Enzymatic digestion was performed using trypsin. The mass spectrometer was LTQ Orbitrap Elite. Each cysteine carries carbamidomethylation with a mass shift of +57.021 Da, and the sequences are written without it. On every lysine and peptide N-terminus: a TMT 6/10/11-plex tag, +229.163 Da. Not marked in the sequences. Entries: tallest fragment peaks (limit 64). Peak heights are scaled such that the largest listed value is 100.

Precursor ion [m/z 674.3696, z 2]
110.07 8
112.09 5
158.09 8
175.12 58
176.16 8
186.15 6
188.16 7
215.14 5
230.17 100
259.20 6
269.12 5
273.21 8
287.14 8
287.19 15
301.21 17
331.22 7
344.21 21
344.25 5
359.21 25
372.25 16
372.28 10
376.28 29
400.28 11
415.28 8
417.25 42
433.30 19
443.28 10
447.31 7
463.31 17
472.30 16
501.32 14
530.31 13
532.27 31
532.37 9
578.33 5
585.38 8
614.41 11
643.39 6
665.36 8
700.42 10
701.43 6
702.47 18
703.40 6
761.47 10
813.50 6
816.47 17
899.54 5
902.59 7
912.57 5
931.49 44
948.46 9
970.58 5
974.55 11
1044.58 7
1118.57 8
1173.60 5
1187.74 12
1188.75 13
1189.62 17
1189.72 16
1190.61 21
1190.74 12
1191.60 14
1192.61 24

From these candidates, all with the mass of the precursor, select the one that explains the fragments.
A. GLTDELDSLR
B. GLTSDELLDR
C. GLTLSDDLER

C, which is GLTLSDDLER.

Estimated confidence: firm
Fragment annotation: 112.09 (immonium R-NH3), 158.09 (y1-NH3), 175.12 (y1), 230.17 (intact tag), 259.20 (a1), 287.14 (y2-NH3), 287.19 (b1), 372.28 (a2), 400.28 (b2), 417.25 (y3), 501.32 (b3), 532.27 (y4), 614.41 (b4), 665.36 (precursor-H2O(2+)), 701.43 (b5), 816.47 (b6), 931.49 (b7), 948.46 (y8), 1044.58 (b8)